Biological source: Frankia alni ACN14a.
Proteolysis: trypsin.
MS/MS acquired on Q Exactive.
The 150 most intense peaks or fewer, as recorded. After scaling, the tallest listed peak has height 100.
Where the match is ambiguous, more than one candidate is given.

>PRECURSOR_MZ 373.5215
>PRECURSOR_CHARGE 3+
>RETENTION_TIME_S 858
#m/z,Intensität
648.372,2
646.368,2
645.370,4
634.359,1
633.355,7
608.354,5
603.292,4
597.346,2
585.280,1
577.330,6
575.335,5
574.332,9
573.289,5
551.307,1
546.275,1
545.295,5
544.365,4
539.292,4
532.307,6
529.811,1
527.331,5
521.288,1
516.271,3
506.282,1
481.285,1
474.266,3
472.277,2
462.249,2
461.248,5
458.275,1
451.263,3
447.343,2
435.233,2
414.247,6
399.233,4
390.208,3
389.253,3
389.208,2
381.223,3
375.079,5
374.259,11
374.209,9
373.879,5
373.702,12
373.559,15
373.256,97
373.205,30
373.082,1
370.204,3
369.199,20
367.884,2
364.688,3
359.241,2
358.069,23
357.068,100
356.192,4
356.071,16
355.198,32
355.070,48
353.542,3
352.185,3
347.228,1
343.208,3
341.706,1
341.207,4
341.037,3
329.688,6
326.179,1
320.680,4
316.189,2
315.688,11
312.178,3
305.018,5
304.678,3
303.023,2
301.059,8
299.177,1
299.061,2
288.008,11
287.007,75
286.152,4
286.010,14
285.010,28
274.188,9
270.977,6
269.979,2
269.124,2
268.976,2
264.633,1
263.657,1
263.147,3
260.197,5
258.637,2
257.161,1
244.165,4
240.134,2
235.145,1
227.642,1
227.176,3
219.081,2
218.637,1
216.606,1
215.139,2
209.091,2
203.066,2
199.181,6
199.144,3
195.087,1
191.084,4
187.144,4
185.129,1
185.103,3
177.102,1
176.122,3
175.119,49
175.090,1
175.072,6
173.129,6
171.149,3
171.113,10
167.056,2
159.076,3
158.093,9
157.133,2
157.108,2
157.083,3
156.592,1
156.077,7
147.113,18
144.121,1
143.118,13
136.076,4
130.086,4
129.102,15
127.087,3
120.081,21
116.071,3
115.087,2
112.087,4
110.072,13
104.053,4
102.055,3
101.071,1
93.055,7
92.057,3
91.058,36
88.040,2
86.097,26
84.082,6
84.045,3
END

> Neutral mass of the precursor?
Evaluating 3 × (m/z − 1.00728) gives 1117.543 Da.

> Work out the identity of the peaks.
y1: 175.119
y2: 312.178
y2 2+: 156.592
y3: 369.199
y3 2+: 185.103
y4: 516.271
y4 2+: 258.637
y5: 573.289
b2: 286.152
b3: 399.233
b4: 546.275
b5: 603.292
y1-H2O: 157.108
y1-NH3: 158.093
b2-NH3: 269.124
b3-H2O: 381.223
b4-H2O 2+: 264.633
b5-CH4SO: 539.292
b5-H2O: 585.280
a1: 102.055
immonium E-H2O: 84.045
immonium L/I: 86.097
immonium M: 104.053
immonium H: 110.072
immonium R-NH3: 112.087
immonium F: 120.081
y1 isotope: 176.122
y3 isotope: 370.204

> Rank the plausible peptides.
ERLM(+15.99)GFGHR
P(correct): 99%

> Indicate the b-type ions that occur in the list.
b2, b3, b4 and b5.

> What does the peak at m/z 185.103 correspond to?
The ion y3 2+ accounts for m/z 185.103: the last 3 residues (GHR), charge 2+.